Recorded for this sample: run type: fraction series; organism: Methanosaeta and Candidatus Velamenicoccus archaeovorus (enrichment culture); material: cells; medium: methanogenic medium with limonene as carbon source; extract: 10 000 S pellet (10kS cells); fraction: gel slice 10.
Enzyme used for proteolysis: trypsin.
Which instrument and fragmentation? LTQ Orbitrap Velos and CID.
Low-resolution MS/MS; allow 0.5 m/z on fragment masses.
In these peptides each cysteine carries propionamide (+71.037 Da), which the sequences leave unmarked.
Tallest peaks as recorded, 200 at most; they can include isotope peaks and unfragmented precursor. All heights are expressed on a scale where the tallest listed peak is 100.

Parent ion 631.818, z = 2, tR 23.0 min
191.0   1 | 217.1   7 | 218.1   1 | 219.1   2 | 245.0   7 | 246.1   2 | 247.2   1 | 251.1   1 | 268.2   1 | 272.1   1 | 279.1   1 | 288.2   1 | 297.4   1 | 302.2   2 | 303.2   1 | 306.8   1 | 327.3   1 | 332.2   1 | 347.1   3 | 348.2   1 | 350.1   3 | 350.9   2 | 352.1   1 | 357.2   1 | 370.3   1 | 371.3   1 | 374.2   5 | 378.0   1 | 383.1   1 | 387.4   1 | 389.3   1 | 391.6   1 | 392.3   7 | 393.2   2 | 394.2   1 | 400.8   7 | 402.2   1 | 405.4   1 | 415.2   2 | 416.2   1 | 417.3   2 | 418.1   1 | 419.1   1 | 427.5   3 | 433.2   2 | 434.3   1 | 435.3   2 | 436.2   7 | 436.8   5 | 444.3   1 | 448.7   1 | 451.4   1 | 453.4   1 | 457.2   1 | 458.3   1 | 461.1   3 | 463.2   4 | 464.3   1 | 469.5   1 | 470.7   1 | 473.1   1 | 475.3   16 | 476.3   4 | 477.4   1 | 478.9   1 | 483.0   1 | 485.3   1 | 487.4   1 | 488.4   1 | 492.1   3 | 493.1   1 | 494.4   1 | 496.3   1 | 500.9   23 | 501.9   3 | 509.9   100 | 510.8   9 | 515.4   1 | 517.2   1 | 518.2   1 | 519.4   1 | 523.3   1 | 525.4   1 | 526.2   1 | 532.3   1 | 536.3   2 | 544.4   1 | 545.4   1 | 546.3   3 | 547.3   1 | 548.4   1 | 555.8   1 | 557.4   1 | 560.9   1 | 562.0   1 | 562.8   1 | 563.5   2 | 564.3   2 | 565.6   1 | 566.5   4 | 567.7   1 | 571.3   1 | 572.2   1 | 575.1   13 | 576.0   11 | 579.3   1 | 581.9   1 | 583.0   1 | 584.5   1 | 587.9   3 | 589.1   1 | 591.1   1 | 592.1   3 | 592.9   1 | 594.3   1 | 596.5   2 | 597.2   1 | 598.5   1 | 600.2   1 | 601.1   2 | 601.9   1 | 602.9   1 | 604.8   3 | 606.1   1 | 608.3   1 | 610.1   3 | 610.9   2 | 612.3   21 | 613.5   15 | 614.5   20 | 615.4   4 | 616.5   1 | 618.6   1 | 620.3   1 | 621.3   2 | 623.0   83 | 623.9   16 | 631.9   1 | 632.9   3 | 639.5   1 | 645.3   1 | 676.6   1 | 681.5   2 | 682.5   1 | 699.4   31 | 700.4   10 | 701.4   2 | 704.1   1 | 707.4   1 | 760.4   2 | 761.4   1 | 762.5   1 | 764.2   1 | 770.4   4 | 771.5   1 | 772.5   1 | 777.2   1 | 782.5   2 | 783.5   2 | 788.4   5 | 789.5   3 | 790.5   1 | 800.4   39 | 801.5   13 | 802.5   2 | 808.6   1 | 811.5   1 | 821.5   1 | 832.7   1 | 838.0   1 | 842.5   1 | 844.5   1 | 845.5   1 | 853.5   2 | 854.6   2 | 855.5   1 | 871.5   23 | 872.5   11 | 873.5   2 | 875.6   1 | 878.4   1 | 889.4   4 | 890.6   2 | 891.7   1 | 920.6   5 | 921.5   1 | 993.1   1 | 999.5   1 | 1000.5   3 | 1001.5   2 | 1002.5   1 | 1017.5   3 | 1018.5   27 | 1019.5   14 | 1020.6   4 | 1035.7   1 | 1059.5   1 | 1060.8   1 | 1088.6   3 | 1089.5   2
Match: LMFATSHTQAR
Match probability: 99%
Modifications: none | Formula: C54H87N17O16S | Calculated monoisotopic mass: 1261.6237 Da | Share of listed intensity explained: 62% | Bond coverage: 10 of 10 | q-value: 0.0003 | Precursor neutral mass: 1261.621 Da | Order not shown by the fragments: none
Labelled peaks:
* 392.3 = b3
* 393.2 = b3 isotope
* 400.8 = y7(2+)
* 435.3 = a4
* 463.2 = b4
* 464.3 = b4 isotope
* 475.3 = y4
* 476.3 = y4 isotope
* 500.9 = y9-18(2+) or b9-17(2+)
* 509.9 = y9(2+)
* 546.3 = b5-18
* 547.3 = b5-18 isotope
* 575.1 = y10(2+)
* 612.3 = y5
* 623.0 = parent-18(2+)
* 681.5 = y6-18
* 682.5 = y6-18 isotope
* 699.4 = y6
* 700.4 = y6 isotope
* 760.4 = a7
* 770.4 = b7-18
* 771.5 = b7-18 isotope
* 788.4 = b7
* 789.5 = b7 isotope
* 800.4 = y7
* 801.5 = y7 isotope
* 871.5 = y8
* 872.5 = y8 isotope
* 889.4 = b8
* 1017.5 = b9
* 1018.5 = y9
* 1019.5 = y9 isotope
* 1088.6 = b10
* 1089.5 = b10 isotope